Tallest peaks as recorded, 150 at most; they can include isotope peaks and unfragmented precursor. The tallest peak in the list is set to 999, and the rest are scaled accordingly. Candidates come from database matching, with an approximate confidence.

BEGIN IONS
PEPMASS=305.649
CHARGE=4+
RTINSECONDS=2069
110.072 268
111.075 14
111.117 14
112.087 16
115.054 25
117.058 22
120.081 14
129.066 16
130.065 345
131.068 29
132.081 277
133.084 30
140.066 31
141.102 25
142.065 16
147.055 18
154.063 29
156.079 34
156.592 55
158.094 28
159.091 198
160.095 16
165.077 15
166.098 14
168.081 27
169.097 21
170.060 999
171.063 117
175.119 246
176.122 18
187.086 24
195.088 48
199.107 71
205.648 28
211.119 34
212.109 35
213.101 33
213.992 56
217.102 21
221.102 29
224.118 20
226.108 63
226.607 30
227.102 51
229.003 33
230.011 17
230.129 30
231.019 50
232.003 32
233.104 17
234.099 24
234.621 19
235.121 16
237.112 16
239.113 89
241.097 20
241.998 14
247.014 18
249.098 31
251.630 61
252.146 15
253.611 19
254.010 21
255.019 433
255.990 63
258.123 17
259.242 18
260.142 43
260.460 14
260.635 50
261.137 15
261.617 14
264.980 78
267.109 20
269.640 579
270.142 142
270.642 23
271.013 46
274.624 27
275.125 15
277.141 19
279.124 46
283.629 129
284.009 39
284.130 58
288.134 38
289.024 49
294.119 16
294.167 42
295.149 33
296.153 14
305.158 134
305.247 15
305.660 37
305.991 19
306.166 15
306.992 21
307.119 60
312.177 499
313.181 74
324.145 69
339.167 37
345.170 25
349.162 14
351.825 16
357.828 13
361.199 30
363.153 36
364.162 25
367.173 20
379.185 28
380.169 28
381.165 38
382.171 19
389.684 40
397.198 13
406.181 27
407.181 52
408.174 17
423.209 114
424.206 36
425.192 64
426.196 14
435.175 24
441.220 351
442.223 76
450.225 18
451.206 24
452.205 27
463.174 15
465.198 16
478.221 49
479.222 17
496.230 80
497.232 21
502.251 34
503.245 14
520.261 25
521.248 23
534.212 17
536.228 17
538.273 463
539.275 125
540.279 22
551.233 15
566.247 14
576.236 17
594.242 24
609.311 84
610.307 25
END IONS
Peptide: WHTWAPEHR (confident, 99%)
PTMs: none | Monoisotopic mass: 1218.5683 Da | Bonds covered: 8 of 8 | Protein: Prolyl 3-hydroxylase 3 (P3H3, Q8IVL6) | Residues: 672-680 | Protein's organism: Homo sapiens | Precursor neutral mass: 1218.567 Da | Order not shown by the fragments: none
Annotated peaks: y4^2+ at 269.640 | y2 at 312.177 | y4 at 538.273 | y3 at 441.220 | imm H at 110.072 | y1 at 175.119 | imm W at 159.091 | y4^2+ 13C at 270.142 | y4 13C at 539.275 | y3-18 at 423.209 | int(HT) at 239.113 | y5 at 609.311 | int(HTWA) at 496.230 | y3 13C at 442.223 | y2 13C at 313.181 | int(PE-28) at 199.107 | b2 at 324.145 | b3 at 425.192 | y2^2+ at 156.592 | b3-18 at 407.181 | int(PE) at 227.102 | y4-18^2+ at 260.635 | y2-18 at 294.167 | y6-17^2+ at 389.684 | int(TW) at 288.134 | y3-18^2+ at 212.109 | int(HT-28) at 211.119 | b3^2+ at 213.101 | y2-17 at 295.149 | int(EH-18) at 249.098 | int(WA-28) at 230.129 | int(HT-18) at 221.102 | y1-17 at 158.094 | int(PEH) at 364.162 | int(AP-28) at 141.102 | y8^3+ at 345.170 | y4-18 at 520.261 | y4-17 at 521.248 | y4^2+ 13C2 at 270.642 | y4 13C2 at 540.279 | int(HTWA) 13C at 497.232 | int(AP) at 169.097 | int(EH) at 267.109 | y1 13C at 176.122 | int(WA) at 258.123 | imm R-17 at 112.087 | imm W 13C at 160.095 | y4-18^2+ 13C at 261.137 | b3 13C at 426.196 | b8^3+ at 349.162 | y2-17 13C at 296.153 | imm H 13C at 111.075 | a3 at 397.198

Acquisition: The analysed material came from Homo sapiens. The experiment used HCD for fragmentation.